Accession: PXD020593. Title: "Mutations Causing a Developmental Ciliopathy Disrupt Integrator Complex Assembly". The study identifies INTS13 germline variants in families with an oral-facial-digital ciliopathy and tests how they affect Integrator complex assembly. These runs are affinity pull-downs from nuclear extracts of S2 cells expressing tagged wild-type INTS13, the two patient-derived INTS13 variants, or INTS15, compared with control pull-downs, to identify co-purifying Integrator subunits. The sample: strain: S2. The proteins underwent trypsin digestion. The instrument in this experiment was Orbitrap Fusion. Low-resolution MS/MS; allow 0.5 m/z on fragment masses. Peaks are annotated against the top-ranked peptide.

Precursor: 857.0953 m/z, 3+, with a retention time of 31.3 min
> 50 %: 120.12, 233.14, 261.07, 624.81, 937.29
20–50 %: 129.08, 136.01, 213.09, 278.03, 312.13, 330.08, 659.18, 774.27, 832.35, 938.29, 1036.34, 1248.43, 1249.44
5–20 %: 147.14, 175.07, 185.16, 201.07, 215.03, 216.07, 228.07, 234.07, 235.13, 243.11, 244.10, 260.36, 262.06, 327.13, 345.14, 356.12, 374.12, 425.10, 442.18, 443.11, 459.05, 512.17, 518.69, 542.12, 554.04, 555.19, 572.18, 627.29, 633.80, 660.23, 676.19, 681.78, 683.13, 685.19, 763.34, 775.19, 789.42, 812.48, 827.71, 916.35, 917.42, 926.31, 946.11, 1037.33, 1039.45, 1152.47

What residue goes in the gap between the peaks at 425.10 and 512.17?
The spacing comes out at 87.07. That corresponds to serine (S), residue mass 87.03.

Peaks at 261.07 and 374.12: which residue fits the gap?
The two peaks differ by 113.05; this matches leucine or isoleucine (L/I), residue mass 113.08.

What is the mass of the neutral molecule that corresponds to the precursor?
From (m/z − 1.00728) × 3 we get 2568.264 Da.

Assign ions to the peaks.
{"175.07": "y1", "312.13": "y2", "425.10": "y3", "213.09": "y3++", "512.17": "y4", "659.18": "y5", "330.08": "y5++", "774.27": "y6", "937.29": "y7", "1036.34": "y8", "518.69": "y8++", "1248.43": "y10", "624.81": "y10++", "681.78": "y11++", "763.34": "y12++", "926.31": "y15++", "261.07": "b2", "374.12": "b3", "832.35": "b7", "356.12": "b3-H2O", "572.18": "b5-H2O", "233.14": "a2", "917.42": "a8 or y15-H2O++", "120.12": "F immonium", "136.01": "Y immonium", "660.23": "y5 M+1", "775.19": "y6 M+1", "938.29": "y7 M+1", "1037.33": "y8 M+1", "1249.44": "y10 M+1"}

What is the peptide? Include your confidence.
LFLESQNLVYNPDVYDFSIHR (99%)

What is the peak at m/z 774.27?
That's y6 at m/z 774.27, in other words the last 6 residues (DFSIHR), charge 1+.

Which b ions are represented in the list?
b2, b3 and b7.

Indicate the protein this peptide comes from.
Protein MBD-R2 (MBD-R2, Q9VGA4, Drosophila melanogaster), residues 493 to 513.